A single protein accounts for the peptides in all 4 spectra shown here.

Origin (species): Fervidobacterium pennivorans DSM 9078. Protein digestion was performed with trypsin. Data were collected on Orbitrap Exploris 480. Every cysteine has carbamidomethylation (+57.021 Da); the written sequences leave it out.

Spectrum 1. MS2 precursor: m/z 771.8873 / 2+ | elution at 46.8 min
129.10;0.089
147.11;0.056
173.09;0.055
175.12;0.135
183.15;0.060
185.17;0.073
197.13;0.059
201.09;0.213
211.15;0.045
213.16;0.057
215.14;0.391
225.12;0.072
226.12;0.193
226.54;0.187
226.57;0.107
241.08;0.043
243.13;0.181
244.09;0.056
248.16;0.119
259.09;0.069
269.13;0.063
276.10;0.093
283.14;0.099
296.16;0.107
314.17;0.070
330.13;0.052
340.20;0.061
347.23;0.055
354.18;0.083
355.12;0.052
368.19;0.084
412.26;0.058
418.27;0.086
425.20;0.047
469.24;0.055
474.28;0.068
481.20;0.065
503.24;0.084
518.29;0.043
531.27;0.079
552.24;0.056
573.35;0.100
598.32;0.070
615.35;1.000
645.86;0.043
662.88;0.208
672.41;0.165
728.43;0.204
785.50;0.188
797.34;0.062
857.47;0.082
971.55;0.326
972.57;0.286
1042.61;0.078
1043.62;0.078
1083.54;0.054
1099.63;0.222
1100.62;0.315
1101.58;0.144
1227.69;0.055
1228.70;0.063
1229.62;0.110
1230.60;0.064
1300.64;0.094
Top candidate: ELAEENELPGNVTK
Posterior probability: 0.99
Ion assignments: [(129.10, "y_1-H2O+"), (147.11, "y_1+"), (215.14, "a_2+"), (225.12, "b_2-H2O+"), (243.13, "b_2+"), (248.16, "y_2+"), (269.13, "int PGN"), (296.16, "b_3-H2O+"), (314.17, "b_3+"), (330.13, "int AEE"), (347.23, "y_3+"), (368.19, "int PGNV"), (425.20, "b_4-H2O+"), (469.24, "int PGNVT"), (518.29, "y_5+"), (598.32, "y_6-NH3+"), (615.35, "y_6+"), (728.43, "y_7+"), (797.34, "b_7-H2O+"), (857.47, "y_8+"), (1083.54, "y_10-NH3+"), (1300.64, "y_12+")]

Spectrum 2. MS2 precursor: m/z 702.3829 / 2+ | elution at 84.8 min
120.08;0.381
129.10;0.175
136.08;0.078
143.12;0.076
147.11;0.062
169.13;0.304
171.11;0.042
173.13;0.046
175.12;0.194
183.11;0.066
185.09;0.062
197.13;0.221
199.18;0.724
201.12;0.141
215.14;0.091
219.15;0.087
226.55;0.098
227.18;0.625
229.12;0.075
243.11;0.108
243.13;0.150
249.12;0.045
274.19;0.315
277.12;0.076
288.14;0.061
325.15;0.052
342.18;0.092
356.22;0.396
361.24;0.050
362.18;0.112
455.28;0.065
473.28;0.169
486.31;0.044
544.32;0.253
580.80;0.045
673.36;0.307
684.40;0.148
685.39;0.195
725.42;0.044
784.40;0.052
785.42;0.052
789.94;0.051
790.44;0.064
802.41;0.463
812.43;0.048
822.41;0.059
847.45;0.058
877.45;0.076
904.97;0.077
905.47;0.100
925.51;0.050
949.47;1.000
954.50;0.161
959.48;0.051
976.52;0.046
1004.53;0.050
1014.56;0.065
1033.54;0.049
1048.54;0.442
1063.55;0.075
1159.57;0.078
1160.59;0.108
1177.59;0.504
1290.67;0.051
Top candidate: LLEVFEEAGGALR
Posterior probability: 0.99
Ion assignments: [(120.08, "imm F"), (175.12, "y_1+"), (199.18, "a_2+"), (201.12, "int EV-CO"), (215.14, "int LE-CO"), (227.18, "b_2+"), (229.12, "int EV"), (243.13, "int LE"), (249.12, "int FE-CO"), (277.12, "int FE"), (356.22, "b_3+"), (473.28, "y_5+"), (544.32, "y_6+"), (673.36, "y_7+"), (784.40, "y_8-H2O+"), (802.41, "y_8+"), (949.47, "y_9+"), (1048.54, "y_10+"), (1159.57, "y_11-H2O+"), (1177.59, "y_11+"), (1290.67, "y_12+")]

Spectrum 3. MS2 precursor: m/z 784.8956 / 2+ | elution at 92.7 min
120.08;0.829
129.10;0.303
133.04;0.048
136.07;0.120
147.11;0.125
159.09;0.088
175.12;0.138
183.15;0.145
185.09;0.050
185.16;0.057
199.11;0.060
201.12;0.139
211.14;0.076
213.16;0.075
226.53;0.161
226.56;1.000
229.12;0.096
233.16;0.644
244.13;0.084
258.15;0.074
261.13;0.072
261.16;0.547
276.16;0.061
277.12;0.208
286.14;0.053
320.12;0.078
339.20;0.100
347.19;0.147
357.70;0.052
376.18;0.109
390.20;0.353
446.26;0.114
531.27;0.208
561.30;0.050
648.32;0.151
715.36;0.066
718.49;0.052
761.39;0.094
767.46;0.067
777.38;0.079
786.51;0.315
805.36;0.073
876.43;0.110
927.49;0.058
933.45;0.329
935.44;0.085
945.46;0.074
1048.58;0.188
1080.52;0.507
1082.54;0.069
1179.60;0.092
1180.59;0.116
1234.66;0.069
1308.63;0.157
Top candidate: LFEVFGDISDVAEK
Posterior probability: 0.99
Ion assignments: [(120.08, "imm F"), (129.10, "y_1-H2O+"), (147.11, "y_1+"), (201.12, "int IS"), (229.12, "int EV"), (233.16, "a_2+"), (258.15, "y_2-H2O+"), (261.16, "b_2+"), (276.16, "y_2+"), (277.12, "int FE"), (286.14, "int GDI"), (320.12, "int FGD"), (347.19, "y_3+"), (376.18, "int FEV"), (390.20, "b_3+"), (446.26, "y_4+"), (648.32, "y_6+"), (876.43, "y_8+"), (933.45, "y_9+"), (1080.52, "y_10+"), (1179.60, "y_11+"), (1308.63, "y_12+")]

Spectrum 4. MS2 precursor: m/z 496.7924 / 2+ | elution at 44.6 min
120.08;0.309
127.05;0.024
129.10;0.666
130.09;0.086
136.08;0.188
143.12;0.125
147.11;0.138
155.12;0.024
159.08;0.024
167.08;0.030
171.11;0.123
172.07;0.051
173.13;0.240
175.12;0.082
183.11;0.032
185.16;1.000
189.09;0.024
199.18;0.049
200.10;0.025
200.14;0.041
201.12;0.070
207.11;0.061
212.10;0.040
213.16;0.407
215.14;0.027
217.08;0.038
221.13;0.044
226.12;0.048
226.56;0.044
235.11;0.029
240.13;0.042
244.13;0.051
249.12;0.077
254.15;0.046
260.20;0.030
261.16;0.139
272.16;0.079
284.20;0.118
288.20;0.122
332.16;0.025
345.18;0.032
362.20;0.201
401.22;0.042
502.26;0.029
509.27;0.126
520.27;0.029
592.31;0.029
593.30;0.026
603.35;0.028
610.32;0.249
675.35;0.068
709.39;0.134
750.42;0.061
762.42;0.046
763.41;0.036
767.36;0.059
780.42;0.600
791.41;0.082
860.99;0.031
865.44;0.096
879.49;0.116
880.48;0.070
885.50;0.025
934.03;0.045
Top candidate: IVAVTFTNK
Posterior probability: 0.99
Ion assignments: [(120.08, "imm F"), (129.10, "y_1-H2O+"), (130.09, "y_1-NH3+"), (143.12, "int VA-CO"), (147.11, "y_1+"), (171.11, "int VA"), (173.13, "int VT-CO"), (183.11, "int VT-H2O"), (185.16, "a_2+"), (201.12, "int VT"), (213.16, "b_2+"), (221.13, "int TF-CO"), (244.13, "y_2-NH3+"), (249.12, "int TF"), (254.15, "int AVT-H2O"), (261.16, "y_2+"), (272.16, "int AVT"), (284.20, "b_3+"), (345.18, "y_3-NH3+"), (362.20, "y_3+"), (509.27, "y_4+"), (592.31, "y_5-H2O+"), (610.32, "y_5+"), (709.39, "y_6+"), (762.42, "y_7-H2O+"), (780.42, "y_7+"), (879.49, "y_8+")]

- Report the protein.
  DNA 3'-5' helicase (Ferpe_1733, H9UE43).

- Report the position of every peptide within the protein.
  IVAVTFTNK (65-73), LFEVFGDISDVAEK (211-224), LLEVFEEAGGALR (245-257), ELAEENELPGNVTK (704-717).

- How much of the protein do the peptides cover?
  4% coverage, from 50 of 1222 residues.